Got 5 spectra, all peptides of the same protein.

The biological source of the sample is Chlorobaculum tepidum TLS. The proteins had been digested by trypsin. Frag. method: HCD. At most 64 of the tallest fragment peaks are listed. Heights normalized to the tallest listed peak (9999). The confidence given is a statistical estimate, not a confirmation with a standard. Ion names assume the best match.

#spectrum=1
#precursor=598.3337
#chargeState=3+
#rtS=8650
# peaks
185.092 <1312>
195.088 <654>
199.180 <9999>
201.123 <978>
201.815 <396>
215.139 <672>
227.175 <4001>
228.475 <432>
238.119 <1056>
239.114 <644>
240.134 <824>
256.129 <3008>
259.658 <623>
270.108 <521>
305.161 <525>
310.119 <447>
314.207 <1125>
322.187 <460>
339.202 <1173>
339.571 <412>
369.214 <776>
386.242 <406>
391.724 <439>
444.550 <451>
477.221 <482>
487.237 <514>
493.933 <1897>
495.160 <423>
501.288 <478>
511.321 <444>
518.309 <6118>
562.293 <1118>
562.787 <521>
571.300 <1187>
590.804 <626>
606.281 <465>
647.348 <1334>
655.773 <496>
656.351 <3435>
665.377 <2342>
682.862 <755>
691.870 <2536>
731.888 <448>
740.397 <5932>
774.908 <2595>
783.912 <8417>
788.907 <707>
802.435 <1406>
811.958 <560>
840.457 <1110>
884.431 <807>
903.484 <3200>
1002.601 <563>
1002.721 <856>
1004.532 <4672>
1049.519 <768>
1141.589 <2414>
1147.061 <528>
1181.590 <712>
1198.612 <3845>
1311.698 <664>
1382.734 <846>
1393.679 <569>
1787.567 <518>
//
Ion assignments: 322.19 -> y2 | 518.31 -> y4 | 259.66 -> y4++ | 665.38 -> y5 | 802.44 -> y6 | 903.48 -> y7 | 1004.53 -> y8 | 1141.59 -> y9 | 571.30 -> y9++ | 1198.61 -> y10 | 1311.70 -> y11 | 656.35 -> y11++ | 1382.73 -> y12 | 691.87 -> y12++ | 740.40 -> y13++ | 493.93 -> y13+++ | 783.91 -> y14++ | 840.46 -> y15++ | 227.18 -> b2 | 314.21 -> b3 | 305.16 -> y2-NH3 | 562.29 -> y9-H2O++ | 562.79 -> y9-NH3++ | 1181.59 -> y10-NH3 | 590.80 -> y10-H2O++ | 647.35 -> y11-H2O++ | 682.86 -> y12-H2O++ | 731.89 -> y13-NH3++ | 774.91 -> y14-H2O++ | 199.18 -> a2 | 185.09 -> int SP | 195.09 -> int GH | 201.12 -> int IS | 238.12 -> int SPA-H2O | 239.11 -> int HT | 256.13 -> int SPA | 339.20 -> int PALG | 369.21 -> int ISPA | 477.22 -> int HTTH
Match: IISPALGHTTHFPVFR - almost certain, 99%

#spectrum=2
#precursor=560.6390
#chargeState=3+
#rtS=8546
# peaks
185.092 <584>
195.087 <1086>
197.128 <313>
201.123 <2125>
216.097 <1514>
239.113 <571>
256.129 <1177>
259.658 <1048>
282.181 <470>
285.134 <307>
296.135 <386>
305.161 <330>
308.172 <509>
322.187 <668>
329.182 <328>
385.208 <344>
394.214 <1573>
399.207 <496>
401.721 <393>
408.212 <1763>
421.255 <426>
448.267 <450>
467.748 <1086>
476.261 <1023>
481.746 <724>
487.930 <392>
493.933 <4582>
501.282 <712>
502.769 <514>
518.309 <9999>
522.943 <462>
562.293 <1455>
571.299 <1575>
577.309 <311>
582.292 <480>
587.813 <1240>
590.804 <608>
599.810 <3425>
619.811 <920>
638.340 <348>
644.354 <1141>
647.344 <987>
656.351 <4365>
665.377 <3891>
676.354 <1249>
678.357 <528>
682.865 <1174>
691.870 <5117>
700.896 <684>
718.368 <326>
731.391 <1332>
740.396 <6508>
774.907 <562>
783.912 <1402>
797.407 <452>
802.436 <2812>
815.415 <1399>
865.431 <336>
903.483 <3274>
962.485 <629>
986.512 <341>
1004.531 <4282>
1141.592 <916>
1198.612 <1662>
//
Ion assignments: 322.19 -> y2 | 421.26 -> y3 | 518.31 -> y4 | 259.66 -> y4++ | 665.38 -> y5 | 802.44 -> y6 | 401.72 -> y6++ | 903.48 -> y7 | 1004.53 -> y8 | 502.77 -> y8++ | 1141.59 -> y9 | 571.30 -> y9++ | 1198.61 -> y10 | 599.81 -> y10++ | 656.35 -> y11++ | 691.87 -> y12++ | 740.40 -> y13++ | 493.93 -> y13+++ | 783.91 -> y14++ | 522.94 -> y14+++ | 201.12 -> b2 | 305.16 -> y2-NH3 | 501.28 -> y4-NH3 | 986.51 -> y8-H2O | 562.29 -> y9-H2O++ | 590.80 -> y10-H2O++ | 647.34 -> y11-H2O++ | 682.87 -> y12-H2O++ | 731.39 -> y13-H2O++ | 774.91 -> y14-H2O++ | 185.09 -> int SP | 195.09 -> int GH | 197.13 -> int PV | 239.11 -> int HT | 256.13 -> int SPA | 282.18 -> int PAL | 285.13 -> int HF | 296.14 -> int GHT | 308.17 -> int LGH | 476.26 -> int PALGH | 577.31 -> int PALGHT
Match: ISPALGHTTHFPVFR - almost certain, 99%

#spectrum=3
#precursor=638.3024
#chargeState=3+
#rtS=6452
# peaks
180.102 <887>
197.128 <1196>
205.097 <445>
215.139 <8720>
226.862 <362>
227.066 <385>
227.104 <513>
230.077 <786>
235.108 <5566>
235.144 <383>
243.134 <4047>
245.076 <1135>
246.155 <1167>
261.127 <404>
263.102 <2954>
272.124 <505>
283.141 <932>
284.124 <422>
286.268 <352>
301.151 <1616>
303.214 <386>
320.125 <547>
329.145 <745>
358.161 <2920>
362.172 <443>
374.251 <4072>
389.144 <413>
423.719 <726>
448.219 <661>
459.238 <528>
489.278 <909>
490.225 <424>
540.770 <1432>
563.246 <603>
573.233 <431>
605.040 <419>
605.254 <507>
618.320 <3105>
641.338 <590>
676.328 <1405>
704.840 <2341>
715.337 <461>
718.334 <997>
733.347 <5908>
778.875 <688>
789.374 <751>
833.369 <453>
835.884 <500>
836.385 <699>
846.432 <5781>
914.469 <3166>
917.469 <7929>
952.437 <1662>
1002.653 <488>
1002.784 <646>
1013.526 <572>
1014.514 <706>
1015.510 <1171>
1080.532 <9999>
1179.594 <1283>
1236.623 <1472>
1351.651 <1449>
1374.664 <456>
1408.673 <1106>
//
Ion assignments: 303.21 -> y2 | 374.25 -> y3 | 489.28 -> y4 | 618.32 -> y5 | 733.35 -> y6 | 846.43 -> y7 | 423.72 -> y7++ | 917.47 -> y8 | 459.24 -> y8++ | 1080.53 -> y9 | 540.77 -> y9++ | 1179.59 -> y10 | 1236.62 -> y11 | 1351.65 -> y12 | 676.33 -> y12++ | 1408.67 -> y13 | 704.84 -> y13++ | 835.88 -> y15++ | 243.13 -> b2 | 358.16 -> b3 | 833.37 -> b8 | 301.15 -> y5-NH3++ | 715.34 -> y6-H2O | 215.14 -> a2 | 205.10 -> int FG | 227.07 -> int ED-H2O | 230.08 -> int GN[Deamidated]G | 235.11 -> int YA | 245.08 -> int ED | 263.10 -> int DF | 272.12 -> int N[Deamidated]GV | 320.13 -> int DFG | 329.15 -> int GN[Deamidated]GV | 836.39 -> y15++ 13C
Match: LEDFGN[Deamidated]GVYALDEDARK - almost certain, 99%

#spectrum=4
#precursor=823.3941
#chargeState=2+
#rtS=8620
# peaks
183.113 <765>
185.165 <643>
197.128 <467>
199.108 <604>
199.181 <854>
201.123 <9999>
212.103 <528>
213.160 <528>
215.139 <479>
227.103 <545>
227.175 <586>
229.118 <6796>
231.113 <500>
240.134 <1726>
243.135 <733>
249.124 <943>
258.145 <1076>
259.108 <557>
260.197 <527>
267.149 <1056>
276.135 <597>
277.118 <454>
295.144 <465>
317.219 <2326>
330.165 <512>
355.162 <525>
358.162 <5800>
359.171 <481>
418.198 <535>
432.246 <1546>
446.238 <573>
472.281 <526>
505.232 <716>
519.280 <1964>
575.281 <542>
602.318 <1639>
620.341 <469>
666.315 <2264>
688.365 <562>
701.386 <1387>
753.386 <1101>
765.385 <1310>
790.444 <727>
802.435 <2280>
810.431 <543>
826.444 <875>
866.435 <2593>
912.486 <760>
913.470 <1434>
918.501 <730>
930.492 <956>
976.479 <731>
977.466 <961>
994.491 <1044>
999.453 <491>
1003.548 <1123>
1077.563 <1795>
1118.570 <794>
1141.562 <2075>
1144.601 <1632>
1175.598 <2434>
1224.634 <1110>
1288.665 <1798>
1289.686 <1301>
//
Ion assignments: 260.20 -> y2 | 317.22 -> y3 | 432.25 -> y4 | 519.28 -> y5 | 666.32 -> y6 | 765.39 -> y7 | 866.44 -> y8 | 994.49 -> y9 | 1141.56 -> y10 | 229.12 -> b2 | 358.16 -> b3 | 505.23 -> b4 | 602.32 -> y6-CH4SO | 701.39 -> y7-CH4SO | 802.44 -> y8-CH4SO | 930.49 -> y9-CH4SO | 976.48 -> y9-H2O | 977.47 -> y9-NH3 | 1077.56 -> y10-CH4SO | 1224.63 -> y11-CH4SO | 201.12 -> a2 | 330.17 -> a3 | 215.14 -> int LE-CO | 243.14 -> int LE | 249.12 -> int EF-CO | 259.11 -> int EF-H2O | 267.15 -> int FF-CO | 276.14 -> int FQ | 277.12 -> int EF | 295.14 -> int FF
Match: DLEFFQTVM[Oxidation]SN[Deamidated]GLK - almost certain, 99%

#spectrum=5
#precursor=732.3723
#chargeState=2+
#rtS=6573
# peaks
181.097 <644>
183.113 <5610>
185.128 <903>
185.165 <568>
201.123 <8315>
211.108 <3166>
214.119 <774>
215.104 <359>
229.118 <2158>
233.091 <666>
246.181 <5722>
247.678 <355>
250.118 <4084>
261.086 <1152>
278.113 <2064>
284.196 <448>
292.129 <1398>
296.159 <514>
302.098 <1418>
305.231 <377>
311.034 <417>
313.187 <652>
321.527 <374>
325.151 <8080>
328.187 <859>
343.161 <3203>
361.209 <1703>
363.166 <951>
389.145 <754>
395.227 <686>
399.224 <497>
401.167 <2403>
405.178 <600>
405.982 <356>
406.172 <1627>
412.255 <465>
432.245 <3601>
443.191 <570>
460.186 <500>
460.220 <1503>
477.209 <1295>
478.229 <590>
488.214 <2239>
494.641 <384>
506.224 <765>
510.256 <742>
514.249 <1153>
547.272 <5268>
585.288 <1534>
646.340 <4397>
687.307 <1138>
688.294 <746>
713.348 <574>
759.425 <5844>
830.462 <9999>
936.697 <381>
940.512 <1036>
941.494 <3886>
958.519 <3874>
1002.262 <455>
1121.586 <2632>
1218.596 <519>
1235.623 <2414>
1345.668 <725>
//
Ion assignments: 246.18 -> y2 | 361.21 -> y3 | 432.25 -> y4 | 547.27 -> y5 | 646.34 -> y6 | 759.43 -> y7 | 830.46 -> y8 | 958.52 -> y9 | 1121.59 -> y10 | 1235.62 -> y11 | 229.12 -> b2 | 343.16 -> b3 | 506.22 -> b4 | 940.51 -> y9-H2O | 941.49 -> y9-NH3 | 1218.60 -> y11-NH3 | 211.11 -> b2-H2O | 325.15 -> b3-H2O | 488.21 -> b4-H2O | 687.31 -> b6-H2O | 688.29 -> b6-NH3 | 201.12 -> a2 | 478.23 -> a4 | 185.13 -> int AL | 214.12 -> int VN | 215.10 -> int VD | 250.12 -> int NY-CO | 278.11 -> int NY | 284.20 -> int ALV | 292.13 -> int YQ | 302.10 -> int DAD | 313.19 -> int QAL | 328.19 -> int LVD | 363.17 -> int YQA | 399.22 -> int ALVD | 401.17 -> int VDAD | 406.17 -> int NYQ | 412.26 -> int QALV | 477.21 -> int NYQA
Match: EVNYQALVDADVK - almost certain, 99%

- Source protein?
  L-cysteine S-thiosulfotransferase subunit SoxA (soxA, Q8KDM7).

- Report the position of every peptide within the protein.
  EVNYQALVDADVK (28-40), LEDFGNGVYALDEDARK (55-71), IISPALGHTTHFPVFR (216-231), ISPALGHTTHFPVFR (217-231), DLEFFQTVMSNGLK (265-278).

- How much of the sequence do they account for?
  That is 60 of 286 residues, so 21%.